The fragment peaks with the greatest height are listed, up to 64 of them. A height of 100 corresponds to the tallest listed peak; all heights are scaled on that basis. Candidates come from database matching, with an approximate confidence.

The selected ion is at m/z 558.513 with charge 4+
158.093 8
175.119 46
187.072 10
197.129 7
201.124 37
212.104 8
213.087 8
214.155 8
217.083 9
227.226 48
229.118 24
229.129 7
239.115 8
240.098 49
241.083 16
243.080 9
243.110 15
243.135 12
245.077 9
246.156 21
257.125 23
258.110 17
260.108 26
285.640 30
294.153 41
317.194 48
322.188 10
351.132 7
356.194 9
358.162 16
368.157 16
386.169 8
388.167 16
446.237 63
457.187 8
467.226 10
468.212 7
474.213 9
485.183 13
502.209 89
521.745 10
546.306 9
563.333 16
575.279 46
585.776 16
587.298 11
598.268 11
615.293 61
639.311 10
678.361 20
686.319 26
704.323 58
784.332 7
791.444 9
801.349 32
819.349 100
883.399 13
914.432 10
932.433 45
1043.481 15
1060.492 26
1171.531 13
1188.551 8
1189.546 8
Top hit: MQQNIADLEQQLDEEEAAR (firm, 99%)
PTMs: none | Elemental formula: C90H147N27O37S | Calculated monoisotopic mass: 2230.0172 Da | Share of listed intensity explained: 76% | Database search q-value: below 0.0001 | Measured neutral mass: 2230.023 Da | Residues the ladder does not order: M1-Q2, A6-D7, L8-E9
Peak labels:
175.119  y1
246.156  y2
317.194  y3
446.237  y4
575.279  y5
704.323  y6
819.349  y7
932.433  y8
1060.492  y9
1188.551  y10
260.108  b2
388.167  b3
502.209  b4
615.293  b5
801.349  b7
1043.481  b9
158.093  y1-NH3
229.129  y2-NH3
521.745  y9-H2O++
585.776  y10-H2O++
243.080  b2-NH3
485.183  b4-NH3
598.268  b5-NH3
784.332  b7-NH3
474.213  a4
587.298  a5
187.072  internal-AD
201.124  internal-DL-CO
217.083  internal-DE-CO
229.118  internal-DL
240.098  internal-EQ-H2O
243.110  internal-QN
243.135  internal-LE
245.077  internal-DE
257.125  internal-QQ
258.110  internal-EQ
356.194  internal-QNI
358.162  internal-DLE
368.157  internal-EQQ-H2O
386.169  internal-EQQ
1189.546  y10 13C

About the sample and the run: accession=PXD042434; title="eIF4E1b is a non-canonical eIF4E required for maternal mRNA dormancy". Sample source (organism): Danio rerio. Proteolysis was carried out with trypsin. The peptide ions were fragmented by HCD.